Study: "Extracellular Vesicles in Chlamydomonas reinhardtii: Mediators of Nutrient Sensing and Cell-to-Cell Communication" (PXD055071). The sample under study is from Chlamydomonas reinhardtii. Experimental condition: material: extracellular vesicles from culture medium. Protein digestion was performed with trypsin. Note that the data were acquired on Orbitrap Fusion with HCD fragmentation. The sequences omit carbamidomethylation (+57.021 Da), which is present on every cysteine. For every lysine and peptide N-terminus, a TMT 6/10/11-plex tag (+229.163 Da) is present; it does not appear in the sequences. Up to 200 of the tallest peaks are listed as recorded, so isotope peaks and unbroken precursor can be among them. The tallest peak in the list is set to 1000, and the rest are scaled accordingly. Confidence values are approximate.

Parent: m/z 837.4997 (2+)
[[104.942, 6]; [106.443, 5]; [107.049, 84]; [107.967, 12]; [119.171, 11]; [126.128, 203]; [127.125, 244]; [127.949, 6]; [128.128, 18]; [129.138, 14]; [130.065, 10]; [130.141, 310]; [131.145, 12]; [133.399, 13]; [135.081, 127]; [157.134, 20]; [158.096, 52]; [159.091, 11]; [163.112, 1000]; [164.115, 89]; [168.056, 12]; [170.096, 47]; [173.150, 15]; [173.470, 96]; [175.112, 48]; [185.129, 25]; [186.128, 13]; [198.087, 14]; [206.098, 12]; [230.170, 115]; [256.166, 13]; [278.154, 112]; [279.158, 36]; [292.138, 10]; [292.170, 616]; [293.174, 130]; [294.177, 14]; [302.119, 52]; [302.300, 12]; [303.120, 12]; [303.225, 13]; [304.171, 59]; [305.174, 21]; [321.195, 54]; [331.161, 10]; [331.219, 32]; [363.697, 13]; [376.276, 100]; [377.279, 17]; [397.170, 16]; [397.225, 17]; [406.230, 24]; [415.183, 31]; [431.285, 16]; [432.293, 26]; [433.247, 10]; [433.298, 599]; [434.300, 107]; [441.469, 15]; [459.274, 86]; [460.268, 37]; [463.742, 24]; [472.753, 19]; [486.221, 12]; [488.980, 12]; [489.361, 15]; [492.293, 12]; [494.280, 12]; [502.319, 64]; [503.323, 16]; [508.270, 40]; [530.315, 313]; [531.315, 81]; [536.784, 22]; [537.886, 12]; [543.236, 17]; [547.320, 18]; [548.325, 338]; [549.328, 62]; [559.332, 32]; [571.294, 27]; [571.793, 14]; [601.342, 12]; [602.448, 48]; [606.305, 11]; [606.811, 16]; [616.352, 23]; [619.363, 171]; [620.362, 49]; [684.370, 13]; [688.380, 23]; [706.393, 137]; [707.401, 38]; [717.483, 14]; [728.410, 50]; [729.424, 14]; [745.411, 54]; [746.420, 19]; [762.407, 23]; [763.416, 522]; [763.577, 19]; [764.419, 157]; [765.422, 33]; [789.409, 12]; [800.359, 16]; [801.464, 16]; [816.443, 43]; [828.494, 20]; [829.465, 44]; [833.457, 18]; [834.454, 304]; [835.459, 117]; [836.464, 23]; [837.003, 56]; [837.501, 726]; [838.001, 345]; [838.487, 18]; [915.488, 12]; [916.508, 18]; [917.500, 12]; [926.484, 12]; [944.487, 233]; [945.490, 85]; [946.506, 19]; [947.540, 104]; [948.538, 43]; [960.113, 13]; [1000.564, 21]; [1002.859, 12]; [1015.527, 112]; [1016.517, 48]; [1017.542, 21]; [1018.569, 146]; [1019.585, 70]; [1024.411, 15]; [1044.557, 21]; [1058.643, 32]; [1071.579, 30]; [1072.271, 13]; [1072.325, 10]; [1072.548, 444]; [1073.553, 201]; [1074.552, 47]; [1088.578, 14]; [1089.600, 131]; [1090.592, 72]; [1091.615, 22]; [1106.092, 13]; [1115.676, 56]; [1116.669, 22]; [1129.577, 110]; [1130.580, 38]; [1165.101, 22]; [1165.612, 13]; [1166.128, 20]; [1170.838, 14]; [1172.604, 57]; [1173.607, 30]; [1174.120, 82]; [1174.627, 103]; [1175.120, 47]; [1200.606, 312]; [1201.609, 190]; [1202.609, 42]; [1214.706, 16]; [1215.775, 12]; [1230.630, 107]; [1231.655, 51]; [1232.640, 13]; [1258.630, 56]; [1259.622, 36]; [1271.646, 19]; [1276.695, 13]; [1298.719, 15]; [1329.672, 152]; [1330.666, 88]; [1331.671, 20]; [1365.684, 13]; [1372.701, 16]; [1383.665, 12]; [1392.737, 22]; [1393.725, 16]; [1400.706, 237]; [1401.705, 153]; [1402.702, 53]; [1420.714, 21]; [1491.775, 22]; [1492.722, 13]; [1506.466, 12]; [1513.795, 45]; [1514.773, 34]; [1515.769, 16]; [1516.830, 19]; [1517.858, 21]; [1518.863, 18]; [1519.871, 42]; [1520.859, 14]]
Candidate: TEVGPLMDLLK (confidence 90%)
Molecular formula: C70[13C]8H134N14[15N]2O21S
Explained intensity: 23%
Bond coverage: 8 of 10
From protein: MHD2 domain-containing protein (CHLRE_11g467500v5, A0A2K3D823)
Protein positions: 1211-1221
Taxon: Chlamydomonas reinhardtii
Neutral mass: 1672.985 Da
Fragment matches:
tag reporter	126.128
tag reporter	127.125
tag reporter	128.128
tag reporter	129.138
tag reporter	130.141
tag reporter	131.145
whole tag	230.170
a1	303.225
b1	331.219
y1	376.276
y1 M+1	377.279
b2	460.268
y2	489.361
b3	559.332
y3	602.448
b4	616.352
y4	717.483
prec-H2O²⁺	828.494
prec²⁺	837.501
prec²⁺ M+1	838.001
a8	1044.557
y7	1058.643
b8	1072.548
b8 M+1	1073.553
b8 M+2	1074.552
y8	1115.676
b10	1298.719